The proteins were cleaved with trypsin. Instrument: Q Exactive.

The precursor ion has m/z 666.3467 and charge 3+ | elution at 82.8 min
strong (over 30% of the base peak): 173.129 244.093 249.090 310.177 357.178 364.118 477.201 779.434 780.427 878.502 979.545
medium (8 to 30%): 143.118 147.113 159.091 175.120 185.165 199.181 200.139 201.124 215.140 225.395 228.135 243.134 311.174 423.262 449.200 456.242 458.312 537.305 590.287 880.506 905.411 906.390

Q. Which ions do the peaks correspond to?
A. 147.113 = y1; 310.177 = y2; 423.262 = y3; 537.305 = y4; 779.434 = y6; 878.502 = y7; 979.545 = y8; 249.090 = b2; 364.118 = b3; 477.201 = b4; 590.287 = b5; 173.129 = internal TV-CO; 200.139 = internal NI-CO; 201.124 = internal TV; 215.140 = internal IT; 228.135 = internal NI; 243.134 = internal LE; 244.093 = internal EN; 357.178 = internal IEN

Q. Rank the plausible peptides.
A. M[Oxidation]TDLLEEGITVIENIYK, probability 99%

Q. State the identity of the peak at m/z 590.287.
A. m/z 590.287, ion b5, the first 5 residues (MTDLL), charge 1+.